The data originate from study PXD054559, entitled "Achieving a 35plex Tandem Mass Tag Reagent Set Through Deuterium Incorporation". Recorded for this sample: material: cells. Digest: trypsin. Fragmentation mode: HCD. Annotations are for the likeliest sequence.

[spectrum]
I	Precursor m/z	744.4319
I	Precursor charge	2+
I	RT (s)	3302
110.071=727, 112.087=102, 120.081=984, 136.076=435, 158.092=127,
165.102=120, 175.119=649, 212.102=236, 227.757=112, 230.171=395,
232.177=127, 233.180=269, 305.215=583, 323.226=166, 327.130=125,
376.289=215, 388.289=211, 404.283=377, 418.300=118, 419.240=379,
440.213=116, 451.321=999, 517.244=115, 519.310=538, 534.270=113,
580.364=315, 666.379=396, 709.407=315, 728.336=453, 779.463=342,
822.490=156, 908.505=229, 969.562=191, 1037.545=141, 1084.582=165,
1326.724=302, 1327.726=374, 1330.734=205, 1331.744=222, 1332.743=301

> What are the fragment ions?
[(451.321, "y1"), (580.364, "y2"), (709.407, "y3"), (822.490, "y4"), (969.562, "y5"), (1084.582, "y6"), (404.283, "b1"), (519.310, "b2"), (666.379, "b3"), (779.463, "b4"), (908.505, "b5"), (1037.545, "b6"), (376.289, "a1"), (120.081, "Imm-F"), (305.215, "cleaved tag")]

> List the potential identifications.
(tmtpro)-VDFIEEK(tmtpro) (confidence 99%)

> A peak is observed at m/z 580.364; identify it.
At m/z 580.364 the ion is y2, which denotes the last 2 residues (EK), charge 1+.

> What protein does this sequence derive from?
Large ribosomal subunit protein mL39 (MRPL39, Q9NYK5), residues 237 to 243.

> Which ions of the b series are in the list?
b1, b2, b3, b4, b5 and b6.

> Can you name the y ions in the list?
y1, y2, y3, y4, y5 and y6.